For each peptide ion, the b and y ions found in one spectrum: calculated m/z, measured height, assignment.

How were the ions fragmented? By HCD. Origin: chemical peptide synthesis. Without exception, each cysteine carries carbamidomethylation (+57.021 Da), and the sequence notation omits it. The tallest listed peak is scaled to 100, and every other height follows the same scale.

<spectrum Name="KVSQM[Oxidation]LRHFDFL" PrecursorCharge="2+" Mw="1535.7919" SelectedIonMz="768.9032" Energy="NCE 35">
<peak_mz>132.102 228.171 279.170 315.203 572.308 629.822 655.322 678.325 703.356 704.856 834.426 859.482 947.510 1309.636 1408.704</peak_mz>
<abundance>19 46 42 12 19 100 33 32 43 15 36 14 46 34 17</abundance>
<assignment>"y1" "b2" "y2" "b3" "b9^2" "b10^2" "y10^2" "y5" "b11^2" "y11^2" "y6" "b7" "y7" "y10" "y11"</assignment>
</spectrum>

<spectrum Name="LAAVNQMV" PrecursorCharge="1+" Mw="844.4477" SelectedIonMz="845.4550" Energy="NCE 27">
<peak_mz>185.128 256.166 355.234 377.185 469.277 491.228 597.336 728.376</peak_mz>
<abundance>26 100 57 22 51 42 71 63</abundance>
<assignment>"b2" "b3" "b4" "y3" "b5" "y4" "b6" "b7"</assignment>
</spectrum>

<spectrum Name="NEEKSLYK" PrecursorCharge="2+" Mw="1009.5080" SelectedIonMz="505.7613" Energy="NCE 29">
<peak_mz>147.113 244.093 310.176 373.135 384.219 423.260 448.740 510.292 588.262 638.387 701.346 767.430 864.410 896.472</peak_mz>
<abundance>63 49 43 19 3 12 21 60 7 41 14 100 10 25</abundance>
<assignment>"y1" "b2" "y2" "b3" "y6^2" "y3" "y7^2" "y4" "b5" "y5" "b6" "y6" "b7" "y7"</assignment>
</spectrum>

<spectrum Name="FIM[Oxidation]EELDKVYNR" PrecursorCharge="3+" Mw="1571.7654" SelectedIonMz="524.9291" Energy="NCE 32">
<peak_mz>175.119 226.616 261.160 276.150 289.162 340.198 397.711 408.195 452.225 454.253 518.775 537.238 551.294 561.281 583.296 656.814 666.280 679.389 713.356 779.364 794.416 894.391 907.500 1036.542 1165.585</peak_mz>
<abundance>7 1 14 1 6 6 4 5 36 6 11 1 27 1 19 100 2 17 18 1 16 1 10 8 4</abundance>
<assignment>"y1" "y3^2" "b2" "y4^2" "y2" "y5^2" "y6^2" "b3" "y3" "y7^2" "y8^2" "b4" "y4" "b9^2" "y9^2" "y10^2" "b5" "y5" "y11^2" "b6" "y6" "b7" "y7" "y8" "y9"</assignment>
</spectrum>

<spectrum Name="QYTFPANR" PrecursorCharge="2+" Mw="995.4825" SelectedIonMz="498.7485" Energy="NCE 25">
<peak_mz>175.119 229.130 289.162 292.129 302.664 353.188 360.199 393.177 434.719 457.252 604.320 705.368 868.431</peak_mz>
<abundance>2 8 1 8 6 1 4 3 1 100 18 46 4</abundance>
<assignment>"y1" "y4^2" "y2" "b2" "y5^2" "y6^2" "y3" "b3" "y7^2" "y4" "y5" "y6" "y7"</assignment>
</spectrum>

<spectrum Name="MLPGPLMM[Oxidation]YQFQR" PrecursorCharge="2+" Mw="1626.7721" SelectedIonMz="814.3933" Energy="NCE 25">
<peak_mz>175.119 245.132 303.178 450.246 496.259 615.294 643.805 692.331 741.368 748.873 888.403 1019.444 1229.581 1286.602 1383.655</peak_mz>
<abundance>1 2 1 1 1 7 2 100 1 2 2 2 3 1 6</abundance>
<assignment>"y1" "b2" "y2" "y3" "b5" "y9^2" "y10^2" "y11^2" "y5" "y12^2" "y6" "y7" "y9" "y10" "y11"</assignment>
</spectrum>

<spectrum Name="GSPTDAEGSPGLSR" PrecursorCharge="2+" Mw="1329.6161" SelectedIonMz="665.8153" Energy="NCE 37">
<peak_mz>145.061 175.119 242.114 262.151 337.185 343.161 375.235 432.257 458.188 529.225 529.309 593.789 616.341 658.268 673.363 802.405 873.442 988.469 1089.517 1186.570</peak_mz>
<abundance>3 12 3 7 1 2 1 4 1 2 53 12 19 2 100 62 69 71 49 6</abundance>
<assignment>"b2" "y1" "b3" "y2" "y7^2" "b4" "y3" "y4" "b5" "b6" "y5" "y12^2" "y6" "b7" "y7" "y8" "y9" "y10" "y11" "y12"</assignment>
</spectrum>

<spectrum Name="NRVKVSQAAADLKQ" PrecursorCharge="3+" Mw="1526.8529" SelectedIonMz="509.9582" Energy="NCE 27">
<peak_mz>147.076 271.151 275.171 299.195 323.182 342.711 370.220 388.255 406.741 442.259 466.246 477.778 503.282 513.296 570.810 574.320 579.828 597.383 627.352 645.357 684.415 691.399 716.394 812.474 844.452 883.511 931.484 954.548 1025.585 1140.612 1253.696</peak_mz>
<abundance>20 3 8 4 1 2 5 21 3 7 1 7 3 7 100 8 1 8 32 8 2 17 8 2 1 1 1 1 1 3 2</abundance>
<assignment>"y1" "b2" "y2" "b5^2" "y6^2" "b6^2" "b3" "y3" "b7^2" "b8^2" "y9^2" "b9^2" "y4" "b10^2" "b11^2" "y5" "y11^2" "b5" "b12^2" "y6" "b6" "b13^2" "y7" "b7" "y8" "b8" "y9" "b9" "b10" "b11" "b12"</assignment>
</spectrum>

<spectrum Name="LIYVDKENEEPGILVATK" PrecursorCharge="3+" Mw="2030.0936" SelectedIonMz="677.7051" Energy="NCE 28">
<peak_mz>147.113 227.175 248.160 319.198 390.239 399.758 418.266 531.350 552.782 644.434 650.343 701.456 714.391 750.883 771.904 798.508 821.438 902.970 927.551 959.512 1104.557 1233.600</peak_mz>
<abundance>6 39 6 12 7 37 8 10 3 3 2 7 6 3 19 46 17 100 6 10 3 5</abundance>
<assignment>"y1" "b2" "y2" "y3" "b3" "y8^2" "y4" "y5" "b9^2" "y6" "y12^2" "y7" "y13^2" "b13^2" "y14^2" "y8" "y15^2" "y16^2" "y9" "y17^2" "b9" "b10"</assignment>
</spectrum>

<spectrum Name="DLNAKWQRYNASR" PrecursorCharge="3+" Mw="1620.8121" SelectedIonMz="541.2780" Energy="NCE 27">
<peak_mz>175.119 229.118 333.188 343.161 383.701 414.198 447.231 447.731 506.770 540.770 604.818 610.294 640.336 680.841 697.358 724.357</peak_mz>
<abundance>4 16 1 11 4 6 1 9 2 65 41 4 48 2 100 2</abundance>
<assignment>"y1" "b2" "y3" "b3" "y6^2" "b4" "y4" "y7^2" "b8^2" "y8^2" "y9^2" "y5" "y10^2" "b11^2" "y11^2" "b12^2"</assignment>
</spectrum>

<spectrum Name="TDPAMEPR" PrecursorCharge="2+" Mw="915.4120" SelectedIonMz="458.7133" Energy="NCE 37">
<peak_mz>175.119 217.082 272.172 350.676 401.214 532.255 603.292 700.345</peak_mz>
<abundance>14 14 97 24 7 56 100 64</abundance>
<assignment>"y1" "b2" "y2" "y6^2" "y3" "y4" "y5" "y6"</assignment>
</spectrum>

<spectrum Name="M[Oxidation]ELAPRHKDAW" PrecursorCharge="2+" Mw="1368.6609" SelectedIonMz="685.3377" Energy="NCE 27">
<peak_mz>205.097 276.134 277.085 390.169 461.206 490.261 519.256 547.299 547.774 583.293 656.315 851.419 909.469 980.506 1093.590</peak_mz>
<abundance>24 13 42 49 16 35 22 23 88 100 14 19 89 52 35</abundance>
<assignment>"y1" "y2" "b2" "b3" "b4" "b8^2" "y4" "y9^2" "b9^2" "b10^2" "y5" "b7" "y7" "y8" "y9"</assignment>
</spectrum>